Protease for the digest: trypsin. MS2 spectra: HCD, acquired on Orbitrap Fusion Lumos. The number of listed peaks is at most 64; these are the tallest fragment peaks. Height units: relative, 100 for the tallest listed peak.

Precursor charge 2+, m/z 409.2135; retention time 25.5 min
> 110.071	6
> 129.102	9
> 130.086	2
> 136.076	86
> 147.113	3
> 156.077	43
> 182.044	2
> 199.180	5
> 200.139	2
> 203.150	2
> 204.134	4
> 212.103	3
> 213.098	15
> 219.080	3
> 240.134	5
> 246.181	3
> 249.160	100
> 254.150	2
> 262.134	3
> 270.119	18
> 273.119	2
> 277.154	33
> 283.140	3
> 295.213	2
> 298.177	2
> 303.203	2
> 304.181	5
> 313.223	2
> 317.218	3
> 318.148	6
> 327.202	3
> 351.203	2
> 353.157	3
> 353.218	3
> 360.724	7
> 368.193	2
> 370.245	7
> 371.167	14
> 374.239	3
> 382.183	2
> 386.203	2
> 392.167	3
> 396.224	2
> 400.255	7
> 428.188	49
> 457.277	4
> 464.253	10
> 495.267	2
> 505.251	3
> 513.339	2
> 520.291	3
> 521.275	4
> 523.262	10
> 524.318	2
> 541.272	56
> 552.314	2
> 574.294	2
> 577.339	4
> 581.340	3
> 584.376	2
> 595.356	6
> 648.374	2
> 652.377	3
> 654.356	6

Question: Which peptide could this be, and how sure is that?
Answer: YLIGTGGH
How sure: 99%
Other contenders: none in contention

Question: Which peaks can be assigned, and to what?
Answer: 110.071 H immonium, 136.076 Y immonium, 156.077 y1, 213.098 y2, 249.160 a2, 262.134 y6-H2O++, 270.119 y3, 273.119 internal-GTGG, 277.154 b2, 353.157 y4-H2O, 371.167 y4, 428.188 y5, 523.262 y6-H2O, 541.272 y6, 654.356 y7

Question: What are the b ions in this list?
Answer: b2.

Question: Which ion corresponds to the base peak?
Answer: The ion a2 gives the peak at m/z 249.160; it corresponds to the first 2 residues (YL), charge 1+, minus CO.